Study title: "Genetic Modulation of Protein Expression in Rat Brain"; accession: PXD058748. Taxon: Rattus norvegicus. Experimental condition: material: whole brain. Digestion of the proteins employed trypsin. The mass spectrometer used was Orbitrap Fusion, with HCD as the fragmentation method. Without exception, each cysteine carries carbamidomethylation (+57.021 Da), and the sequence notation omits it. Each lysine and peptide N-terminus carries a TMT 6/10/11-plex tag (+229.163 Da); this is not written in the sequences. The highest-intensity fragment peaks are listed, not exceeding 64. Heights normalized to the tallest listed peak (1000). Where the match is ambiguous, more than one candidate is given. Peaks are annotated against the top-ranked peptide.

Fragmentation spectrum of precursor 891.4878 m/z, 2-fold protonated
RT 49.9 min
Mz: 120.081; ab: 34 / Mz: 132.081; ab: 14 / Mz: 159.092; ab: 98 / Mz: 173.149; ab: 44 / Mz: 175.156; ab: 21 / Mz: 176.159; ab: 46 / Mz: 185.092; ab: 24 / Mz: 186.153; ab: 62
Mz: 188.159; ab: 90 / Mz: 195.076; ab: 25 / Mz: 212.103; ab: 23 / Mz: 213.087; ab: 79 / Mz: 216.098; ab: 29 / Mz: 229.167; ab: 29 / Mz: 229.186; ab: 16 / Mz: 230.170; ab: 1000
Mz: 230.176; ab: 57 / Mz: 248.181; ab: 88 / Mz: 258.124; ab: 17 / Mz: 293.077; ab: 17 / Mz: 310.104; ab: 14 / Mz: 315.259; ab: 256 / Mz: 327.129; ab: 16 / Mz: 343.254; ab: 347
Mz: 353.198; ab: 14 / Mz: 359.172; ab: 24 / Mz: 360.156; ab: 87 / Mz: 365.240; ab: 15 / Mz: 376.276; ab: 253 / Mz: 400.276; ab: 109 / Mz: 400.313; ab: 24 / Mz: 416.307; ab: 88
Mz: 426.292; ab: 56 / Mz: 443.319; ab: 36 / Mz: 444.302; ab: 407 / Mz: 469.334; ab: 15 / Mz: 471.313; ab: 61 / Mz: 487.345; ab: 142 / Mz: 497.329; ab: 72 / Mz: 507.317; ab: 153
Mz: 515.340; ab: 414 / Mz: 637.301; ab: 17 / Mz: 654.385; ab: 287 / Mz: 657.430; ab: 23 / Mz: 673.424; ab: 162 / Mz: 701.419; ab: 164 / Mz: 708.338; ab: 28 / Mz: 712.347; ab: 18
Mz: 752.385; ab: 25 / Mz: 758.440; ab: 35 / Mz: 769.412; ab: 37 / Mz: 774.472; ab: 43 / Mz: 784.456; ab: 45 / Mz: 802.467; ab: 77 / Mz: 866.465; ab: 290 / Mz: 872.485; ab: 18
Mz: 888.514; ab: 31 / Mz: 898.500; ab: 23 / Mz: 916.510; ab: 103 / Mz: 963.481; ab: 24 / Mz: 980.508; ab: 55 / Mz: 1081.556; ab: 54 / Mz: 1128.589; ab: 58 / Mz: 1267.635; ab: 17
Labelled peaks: imm. F 120.081, imm. W 159.092, internal-PD-28 185.092, internal-NP 212.103, internal-PD 213.087, internal-TN 216.098, whole tag 230.170, internal-AW 258.124, a1 315.259, internal-NPD 327.129, b1 343.254, internal-TAW 359.172, internal-PDF 360.156, y1 376.276, a2 416.307, b2-18 426.292, b2 444.302, a3 487.345, b3-18 497.329, y2 507.317, b3 515.340, y3 654.385, a4 673.424, b4 701.419, y4-17 752.385, y4 769.412, a5 774.472, b5-18 784.456, b5 802.467, y5 866.465, a6 888.514, b6-18 898.500, b6 916.510, y6-17 963.481, y6 980.508, y7 1081.556, b8 1128.589, y8 1267.635
Top hit: LTAWTNPDFMK
Probability: 0.99
PTMs: only the fixed ones
Monoisotopic mass: 1780.9588 Da
Precursor error: +1.3 ppm
Share of listed intensity explained: 85%
Backbone bonds with an ion: 10 of 10
Protein: Serpin family B member 9 (Serpinb9, A0A8I6A0T8)
Observed mass: 1780.961 Da
Order taken from the database: none